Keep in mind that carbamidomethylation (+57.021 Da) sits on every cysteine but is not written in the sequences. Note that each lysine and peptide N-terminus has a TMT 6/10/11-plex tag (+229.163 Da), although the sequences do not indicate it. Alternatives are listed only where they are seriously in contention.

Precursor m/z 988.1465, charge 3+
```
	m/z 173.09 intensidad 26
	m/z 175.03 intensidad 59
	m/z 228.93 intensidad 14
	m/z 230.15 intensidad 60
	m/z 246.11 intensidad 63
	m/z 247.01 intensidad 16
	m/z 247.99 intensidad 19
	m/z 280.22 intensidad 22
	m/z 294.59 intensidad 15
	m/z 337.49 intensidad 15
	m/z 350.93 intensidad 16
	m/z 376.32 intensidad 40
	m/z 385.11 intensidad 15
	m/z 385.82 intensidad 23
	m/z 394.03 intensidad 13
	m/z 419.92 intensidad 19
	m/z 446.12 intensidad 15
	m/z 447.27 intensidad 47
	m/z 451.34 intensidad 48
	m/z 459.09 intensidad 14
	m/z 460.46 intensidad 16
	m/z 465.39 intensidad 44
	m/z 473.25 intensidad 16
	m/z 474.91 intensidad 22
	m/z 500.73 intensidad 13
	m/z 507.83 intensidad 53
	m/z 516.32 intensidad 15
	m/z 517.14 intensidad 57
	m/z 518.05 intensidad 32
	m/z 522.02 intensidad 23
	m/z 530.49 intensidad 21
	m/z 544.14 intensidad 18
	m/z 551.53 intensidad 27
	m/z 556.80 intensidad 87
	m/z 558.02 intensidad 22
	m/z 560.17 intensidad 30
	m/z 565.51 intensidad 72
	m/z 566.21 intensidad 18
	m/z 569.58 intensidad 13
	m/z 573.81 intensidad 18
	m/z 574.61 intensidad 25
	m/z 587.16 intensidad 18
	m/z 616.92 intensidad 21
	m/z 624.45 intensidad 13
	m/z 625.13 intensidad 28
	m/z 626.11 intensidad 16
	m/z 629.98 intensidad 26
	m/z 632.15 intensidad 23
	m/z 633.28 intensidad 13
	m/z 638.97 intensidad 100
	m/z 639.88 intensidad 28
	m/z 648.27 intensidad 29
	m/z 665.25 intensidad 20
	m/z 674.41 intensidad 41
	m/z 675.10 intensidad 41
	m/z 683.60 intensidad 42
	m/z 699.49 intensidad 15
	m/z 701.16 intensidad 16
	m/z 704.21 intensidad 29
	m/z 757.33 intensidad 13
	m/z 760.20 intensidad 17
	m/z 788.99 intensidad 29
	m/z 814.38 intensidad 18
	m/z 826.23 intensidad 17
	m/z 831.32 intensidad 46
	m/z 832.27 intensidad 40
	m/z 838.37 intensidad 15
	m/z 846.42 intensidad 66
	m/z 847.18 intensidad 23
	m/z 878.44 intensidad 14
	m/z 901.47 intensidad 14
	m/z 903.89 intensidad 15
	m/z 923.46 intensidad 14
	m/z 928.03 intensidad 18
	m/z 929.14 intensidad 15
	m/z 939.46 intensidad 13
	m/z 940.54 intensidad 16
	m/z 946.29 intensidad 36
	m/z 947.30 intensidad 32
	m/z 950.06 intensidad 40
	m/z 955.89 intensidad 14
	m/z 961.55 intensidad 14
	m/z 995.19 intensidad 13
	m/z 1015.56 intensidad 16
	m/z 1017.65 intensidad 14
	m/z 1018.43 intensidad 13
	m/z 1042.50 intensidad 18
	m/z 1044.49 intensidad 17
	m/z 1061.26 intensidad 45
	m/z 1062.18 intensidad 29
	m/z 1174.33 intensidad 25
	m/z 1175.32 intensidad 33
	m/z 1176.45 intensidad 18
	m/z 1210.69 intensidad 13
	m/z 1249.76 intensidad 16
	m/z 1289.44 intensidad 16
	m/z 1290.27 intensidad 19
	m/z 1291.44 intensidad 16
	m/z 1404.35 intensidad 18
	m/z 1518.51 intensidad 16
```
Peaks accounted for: 175.03 [y1], 246.11 [y2], 446.12 [y4], 517.14 [y5], 632.15 [y6], 831.32 [y8], 946.29 [y9], 1061.26 [y10], 1289.44 [y12], 350.93 [b2++], 465.39 [b4-H3PO4++], 1042.50 [b5-H3PO4], 565.51 [b6-H3PO4++], 638.97 [b7-H3PO4++], 674.41 [b8-H3PO4++], 846.42 [b11-H3PO4++], 1017.65 [b14-H3PO4++], 1062.18 [y10 13C]
Leading candidate: KIS[Phospho]CLSFALDDLDDQADAAEAR
Reliability: tentative
Runners-up: KISCLS[Phospho]FALDDLDDQADAAEAR (tentative)
The site of the modification is ambiguous.
From protein: Protein FAM50B (FAM50B, Q9Y247); Protein positions: 116-137; Protein's organism: Homo sapiens; Observed mass: 2961.418 Da

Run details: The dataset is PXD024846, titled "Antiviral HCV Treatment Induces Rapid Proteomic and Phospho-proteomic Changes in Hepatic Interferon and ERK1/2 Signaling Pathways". Sample origin: Homo sapiens. Conditions of this sample: material: liver biopsy; clinical group: chronic hepatitis C virus infection; treatment: before and after direct-acting antiviral therapy mixed in TMT plex. Which instrument? Orbitrap Fusion. Low-resolution MS/MS; allow 0.5 m/z on fragment masses.